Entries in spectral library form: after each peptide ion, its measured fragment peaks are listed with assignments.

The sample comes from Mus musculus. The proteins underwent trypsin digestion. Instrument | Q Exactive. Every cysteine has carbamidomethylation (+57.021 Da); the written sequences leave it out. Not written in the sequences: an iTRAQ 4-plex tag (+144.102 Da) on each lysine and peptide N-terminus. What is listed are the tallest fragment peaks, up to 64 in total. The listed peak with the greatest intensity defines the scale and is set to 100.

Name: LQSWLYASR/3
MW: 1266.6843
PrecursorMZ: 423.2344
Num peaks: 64
110.071 4
112.087 3 immonium R-NH3
119.049 4
120.081 7
130.062 4
130.065 30
132.081 6
136.076 74 immonium Y
145.108 19 whole tag
145.114 2
158.092 22 y1-NH3
159.076 4 internal-AS
159.092 75 immonium W
160.075 3
169.076 3
170.060 5
175.119 42 y1
187.087 14
198.128 2
202.119 5
207.113 18 internal-YA-CO
211.086 5
214.143 2
227.114 4
228.113 3
228.140 4
230.198 9 a1
235.108 10 internal-YA
245.124 27 y2-NH3
249.160 9 internal-LY-CO
258.193 24 b1
262.151 18 y2
275.220 4
277.154 6 internal-LY
291.215 10
298.151 5
307.182 5
307.672 3
315.176 5 y3-H2O
316.161 12 y3-NH3
316.187 19
322.139 3 internal-YAS
333.188 55 y3
358.257 4 a2
386.252 22 b2
432.256 3
443.273 3
445.289 11 a3
453.271 3
454.276 4
455.274 54 b3-H2O
461.214 3
473.284 34 b3
478.241 7 y4-H2O
479.222 8 y4-NH3
496.251 100 y4
512.295 6
530.305 7
597.362 4
609.335 29 y5
613.358 5
631.369 14 a4
641.353 8 b4-H2O
659.364 4 b4
Certainty: confident, 99%

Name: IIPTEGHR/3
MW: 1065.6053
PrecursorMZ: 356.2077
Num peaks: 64
102.055 16 immonium E
110.071 82 immonium H
112.087 7 immonium R-NH3
120.081 7
130.065 8
130.098 5
136.076 18
145.108 65 whole tag
155.093 5
156.077 29
156.593 15 y2^2
158.092 24 y1-NH3
159.092 17
163.119 32
167.093 14 internal-GH-CO
170.060 4
171.113 6
172.145 7
175.119 100 y1
178.061 8
181.097 6
185.103 5 y3^2
195.088 27 internal-GH
202.597 4
230.198 22 a1
237.633 6
246.193 5
252.145 8
258.193 66 b1
259.152 26
262.130 4
262.190 10
267.999 8
274.130 7
275.220 8
277.141 5
278.125 15
285.009 8
286.010 17
291.215 46
295.151 12 y2-NH3
301.199 4
306.120 9 internal-EGH-H2O
306.159 4
308.173 7
312.178 23 y2
323.147 4
324.129 6 internal-EGH
326.185 9
330.226 5
334.162 5
343.282 5 a2
348.237 4
352.172 9 y3-NH3
358.221 10
369.199 46 y3
371.277 54 b2
402.211 7
404.299 8
463.204 4
480.232 13 y4-H2O
498.241 20 y4
567.363 5
599.291 10 y5
Certainty: confident, 99%

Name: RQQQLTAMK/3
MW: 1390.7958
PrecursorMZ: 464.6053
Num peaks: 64
101.071 8 immonium Q
110.071 4
127.087 3
129.066 3
145.097 6 internal-TA-CO
145.109 11 whole tag
173.092 4 internal-TA
175.119 9
197.129 4
198.107 6
200.111 4
201.115 5
201.141 6
215.139 4 b2^2
223.652 4
228.182 4
240.098 4
246.193 3
265.170 24
270.655 4 b3-NH3^2
279.168 19 b3^2
284.184 4
287.681 32
291.215 72 y1
320.686 9
328.198 5
329.200 100
334.684 8 b4-NH3^2
342.196 4
343.197 69 b4^2
368.715 3
377.228 16
385.742 18
399.739 9 b5^2
412.243 7 b2-NH3
414.246 10
420.255 4
422.256 59 y2
429.270 11 b2
432.746 3
441.258 11 b6-H2O^2
446.297 3
450.265 3 b6^2
458.933 3 parent-NH3^3
468.294 4
493.293 43 y3
515.296 4
529.334 8 a3
539.332 4
540.302 11 b3-NH3
550.315 3
557.329 24 b3
574.356 10
576.329 3 y4-H2O
594.341 38 y4
640.366 3
657.393 16 a4
668.362 9 b4-NH3
671.349 7
683.386 4
685.388 25 b4
707.426 6 y5
770.477 10
784.433 16
Certainty: confident, 99%

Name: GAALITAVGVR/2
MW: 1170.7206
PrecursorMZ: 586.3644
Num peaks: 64
110.072 2
129.102 4 internal-VG-CO
145.109 4 whole tag
157.097 3 internal-VG
158.093 9 y1-NH3
174.135 14 a1
175.119 34 y1
200.103 3
202.131 22 b1
215.139 3 internal-IT
245.173 18 a2
256.166 3 internal-AAL
257.161 5 y2-NH3
268.166 4
273.168 36 b2
274.188 2 y2
291.215 2
313.187 4
314.183 14 y3-NH3
316.210 24 a3
327.209 6
329.182 4 internal-TAVG
331.209 9 y3
336.214 3
343.203 3
344.205 99 b3
362.728 7
381.250 3
399.260 2 internal-ALIT
413.251 9 y4-NH3
426.271 2
428.251 2
429.295 19 a4
430.276 7 y4
452.287 2
456.284 3
457.290 64 b4
467.262 3
484.289 3 y5-NH3
501.315 14 y5
542.380 3 a5
558.336 4
564.357 2
570.375 19 b5
577.364 4 parent-H2O^2
580.347 2
584.349 3 y6-H2O
598.356 2
602.363 49 y6
627.393 2
653.412 14 b6-H2O
671.423 11 b6
697.432 3 y7-H2O
715.448 56 y7
724.449 9 b7-H2O
742.460 9 b7
828.532 38 y8
841.529 3 b8
898.551 4 b9
899.569 26 y9
970.606 25 y10
983.602 4
1009.618 3
1027.627 100
Certainty: confident, 99%